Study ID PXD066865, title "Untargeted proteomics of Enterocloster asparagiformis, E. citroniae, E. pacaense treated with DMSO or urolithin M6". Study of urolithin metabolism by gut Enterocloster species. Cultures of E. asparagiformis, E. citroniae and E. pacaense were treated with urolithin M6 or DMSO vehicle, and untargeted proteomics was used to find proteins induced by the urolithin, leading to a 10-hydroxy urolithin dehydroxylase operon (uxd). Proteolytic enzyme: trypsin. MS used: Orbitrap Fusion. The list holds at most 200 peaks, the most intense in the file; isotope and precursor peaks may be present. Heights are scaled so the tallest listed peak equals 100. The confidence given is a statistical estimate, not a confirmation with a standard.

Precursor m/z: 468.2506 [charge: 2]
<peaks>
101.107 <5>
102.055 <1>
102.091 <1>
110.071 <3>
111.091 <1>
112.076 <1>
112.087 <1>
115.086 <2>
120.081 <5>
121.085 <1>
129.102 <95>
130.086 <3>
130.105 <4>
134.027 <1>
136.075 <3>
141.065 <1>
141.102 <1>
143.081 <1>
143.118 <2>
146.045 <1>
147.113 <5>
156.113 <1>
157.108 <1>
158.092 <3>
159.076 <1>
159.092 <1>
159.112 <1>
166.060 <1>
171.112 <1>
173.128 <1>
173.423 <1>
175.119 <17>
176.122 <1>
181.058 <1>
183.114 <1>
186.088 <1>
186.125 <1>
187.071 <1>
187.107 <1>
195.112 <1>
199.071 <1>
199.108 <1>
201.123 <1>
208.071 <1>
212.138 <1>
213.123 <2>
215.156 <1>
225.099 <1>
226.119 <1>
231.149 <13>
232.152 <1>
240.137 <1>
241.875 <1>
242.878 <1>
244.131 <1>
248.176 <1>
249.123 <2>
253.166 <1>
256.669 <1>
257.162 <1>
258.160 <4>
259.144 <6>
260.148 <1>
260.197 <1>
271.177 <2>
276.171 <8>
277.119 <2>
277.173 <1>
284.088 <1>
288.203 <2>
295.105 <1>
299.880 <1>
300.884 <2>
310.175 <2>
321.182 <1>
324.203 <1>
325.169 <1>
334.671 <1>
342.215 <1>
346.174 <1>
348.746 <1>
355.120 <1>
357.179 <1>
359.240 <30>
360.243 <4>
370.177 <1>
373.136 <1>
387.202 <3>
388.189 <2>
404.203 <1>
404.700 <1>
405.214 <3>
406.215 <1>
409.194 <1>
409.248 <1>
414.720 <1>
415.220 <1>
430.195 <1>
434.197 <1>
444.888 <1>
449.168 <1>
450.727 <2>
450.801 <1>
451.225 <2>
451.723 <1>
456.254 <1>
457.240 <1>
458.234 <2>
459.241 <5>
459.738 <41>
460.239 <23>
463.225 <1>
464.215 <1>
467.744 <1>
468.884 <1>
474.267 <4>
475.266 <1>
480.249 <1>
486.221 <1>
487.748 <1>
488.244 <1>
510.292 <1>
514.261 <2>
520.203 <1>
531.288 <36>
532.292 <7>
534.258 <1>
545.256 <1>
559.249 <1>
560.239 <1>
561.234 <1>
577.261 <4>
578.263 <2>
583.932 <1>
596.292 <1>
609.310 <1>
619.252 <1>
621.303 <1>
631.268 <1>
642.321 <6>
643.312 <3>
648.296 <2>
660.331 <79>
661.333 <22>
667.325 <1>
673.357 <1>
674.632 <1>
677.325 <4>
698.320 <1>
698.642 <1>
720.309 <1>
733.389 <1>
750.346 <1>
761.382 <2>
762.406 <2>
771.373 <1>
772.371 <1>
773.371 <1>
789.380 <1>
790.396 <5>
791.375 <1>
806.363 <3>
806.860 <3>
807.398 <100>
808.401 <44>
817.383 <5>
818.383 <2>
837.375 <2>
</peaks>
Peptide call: KFEGDALR
Estimated probability: 99%
Molecular formula: C41H66N12O13 | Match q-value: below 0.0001 | Precursor neutral mass: 934.487 Da
Ions assigned: y1 +R at 175.119, y2 +L at 288.203, y3 +A at 359.240, y4 +D at 474.267, y5 +G at 531.288, y6 +E at 660.331, y7 +F at 807.398, y7++ at 404.203, b2 +KF at 276.171, b3 +E at 405.214, b5 +GD at 577.261, b6 +A at 648.296, b7 +L at 761.382, y1-H2O at 157.108, y1-NH3 at 158.092, y2-NH3 at 271.177, y3-NH3 at 342.215, y4-H2O at 456.254, y4-NH3 at 457.240, y5-NH3 at 514.261, y6-H2O at 642.321, b2-H2O at 258.160, b2-NH3 at 259.144, b3-H2O at 387.202, b3-NH3 at 388.189, b5-H2O at 559.249, b5-NH3 at 560.239, b6-NH3 at 631.268, a1 at 101.107, a2 at 248.176, a7 at 733.389, prec-H2O++ at 459.241, prec-NH3++ at 459.738, int. EG-CO at 159.076, int. EG at 187.071, int. FE-CO at 249.123, int. FE at 277.119, int. GDAL at 357.179, int. EGDA at 373.136, int. FEGD at 449.168, immonium E at 102.055, immonium R-NH3 at 112.087, immonium F at 120.081, immonium F isotope at 121.085, y1 isotope at 176.122, b2-NH3 isotope at 260.148, b2 isotope at 277.173, y3 isotope at 360.243, y7++ isotope at 404.700, b3 isotope at 406.215, prec-NH3++ isotope at 460.239, y4 isotope at 475.266, y5 isotope at 532.292, b5 isotope at 578.263, y6 isotope at 661.333, y7 isotope at 808.401